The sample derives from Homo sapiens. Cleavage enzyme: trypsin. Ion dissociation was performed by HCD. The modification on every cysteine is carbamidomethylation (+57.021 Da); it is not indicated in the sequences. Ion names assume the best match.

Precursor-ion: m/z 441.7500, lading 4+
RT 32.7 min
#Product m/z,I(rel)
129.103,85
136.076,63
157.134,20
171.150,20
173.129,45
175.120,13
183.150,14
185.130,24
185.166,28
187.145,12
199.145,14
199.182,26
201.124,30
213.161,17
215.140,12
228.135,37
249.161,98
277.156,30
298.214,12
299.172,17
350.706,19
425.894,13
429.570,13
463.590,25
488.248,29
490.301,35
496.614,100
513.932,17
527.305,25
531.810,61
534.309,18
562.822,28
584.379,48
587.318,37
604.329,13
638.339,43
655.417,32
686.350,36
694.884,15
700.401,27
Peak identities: immonium Y at 136.076; y1 at 175.120; a2 at 249.161; b2 at 277.156; y10+++ at 425.894; y11+++ at 463.590; y12+++ at 496.614; y13+++ at 534.309; y10++ at 638.339; y11++ at 694.884
Leading candidate: YIVISKVDEEERKR 0.90
PTMs: none
Calculated monoisotopic mass: 1762.9577 Da
Bond coverage: 5 of 13
From protein: Poly(A)-specific ribonuclease PARN (PARN, O95453)
Residues whose order the peaks leave open: S5-K13